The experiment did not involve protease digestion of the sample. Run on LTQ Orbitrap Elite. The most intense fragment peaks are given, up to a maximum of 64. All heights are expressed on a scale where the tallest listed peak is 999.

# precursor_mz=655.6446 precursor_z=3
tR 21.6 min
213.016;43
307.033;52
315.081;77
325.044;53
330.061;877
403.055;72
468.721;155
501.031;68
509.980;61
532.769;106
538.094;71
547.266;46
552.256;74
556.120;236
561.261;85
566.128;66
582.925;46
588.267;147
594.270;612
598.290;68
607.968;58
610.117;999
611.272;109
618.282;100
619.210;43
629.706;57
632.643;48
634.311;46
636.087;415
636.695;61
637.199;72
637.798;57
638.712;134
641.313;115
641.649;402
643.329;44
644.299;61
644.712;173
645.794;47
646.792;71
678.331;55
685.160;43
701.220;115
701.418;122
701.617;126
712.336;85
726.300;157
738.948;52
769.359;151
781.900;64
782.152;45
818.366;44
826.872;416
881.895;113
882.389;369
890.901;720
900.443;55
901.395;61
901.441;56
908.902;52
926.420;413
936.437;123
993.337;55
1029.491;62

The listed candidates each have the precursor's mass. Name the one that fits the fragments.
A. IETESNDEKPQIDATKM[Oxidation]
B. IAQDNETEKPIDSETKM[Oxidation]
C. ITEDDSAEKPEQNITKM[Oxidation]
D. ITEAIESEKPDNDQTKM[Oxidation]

Candidate B, IAQDNETEKPIDSETKM[Oxidation].

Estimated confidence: 99%
Fragment annotation: 468.72 is y8++ | 532.77 is y9++ | 594.27 is y15+++ | 611.27 is y5 | 634.31 is precursor-CH4SO+++ | 712.34 is y12++ | 726.30 is y6 | 769.36 is y13++ | 818.37 is y14-NH3++ | 826.87 is y14++ | 881.90 is y15-H2O++ | 882.39 is y15-NH3++ | 890.90 is y15++ | 900.44 is b16++ | 901.40 is b8 | 926.42 is y16++ | 936.44 is y8 | 1029.49 is b9